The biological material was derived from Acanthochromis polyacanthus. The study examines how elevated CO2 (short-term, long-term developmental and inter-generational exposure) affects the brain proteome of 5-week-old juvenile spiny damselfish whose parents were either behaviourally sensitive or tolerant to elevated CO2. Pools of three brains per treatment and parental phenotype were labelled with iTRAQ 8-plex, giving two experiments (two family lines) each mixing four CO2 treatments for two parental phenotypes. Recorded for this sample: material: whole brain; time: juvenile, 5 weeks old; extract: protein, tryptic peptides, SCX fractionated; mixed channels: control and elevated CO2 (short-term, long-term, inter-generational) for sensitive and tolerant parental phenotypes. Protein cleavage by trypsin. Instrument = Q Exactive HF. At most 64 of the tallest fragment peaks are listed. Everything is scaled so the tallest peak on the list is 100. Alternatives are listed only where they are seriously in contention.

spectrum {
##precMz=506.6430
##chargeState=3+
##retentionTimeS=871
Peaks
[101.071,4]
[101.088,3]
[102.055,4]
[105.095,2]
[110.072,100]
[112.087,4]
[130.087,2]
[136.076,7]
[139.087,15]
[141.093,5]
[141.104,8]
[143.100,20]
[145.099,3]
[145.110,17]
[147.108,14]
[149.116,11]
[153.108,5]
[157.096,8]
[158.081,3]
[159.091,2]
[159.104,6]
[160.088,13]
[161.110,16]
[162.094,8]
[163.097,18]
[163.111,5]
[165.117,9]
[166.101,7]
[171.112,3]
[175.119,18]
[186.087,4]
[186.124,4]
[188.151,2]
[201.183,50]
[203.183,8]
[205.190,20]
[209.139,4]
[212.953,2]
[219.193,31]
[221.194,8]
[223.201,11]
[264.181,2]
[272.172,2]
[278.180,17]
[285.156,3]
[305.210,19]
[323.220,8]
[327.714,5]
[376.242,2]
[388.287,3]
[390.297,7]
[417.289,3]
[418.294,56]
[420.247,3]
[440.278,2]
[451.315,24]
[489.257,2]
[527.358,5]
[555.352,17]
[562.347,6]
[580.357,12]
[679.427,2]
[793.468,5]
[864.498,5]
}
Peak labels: Imm-E 102.055, Imm-H 110.072, b2^2+ 278.180, internal-VAN 285.156, tag ion 305.210, b3^2+ 327.714, a1 390.297, b1 418.294, y1 451.315, a2 527.358, b2 555.352, y2-18 562.347, y2 580.357, y3 679.427, y4 793.468, y5 864.498
Peptide call: (+304.21)-LHVANVEK(+304.21)
Probability correct: 90%
Close rivals: none
Precursor mass error: -7.6 ppm
Intensity explained: 41%
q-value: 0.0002
Residues whose order the peaks leave open: none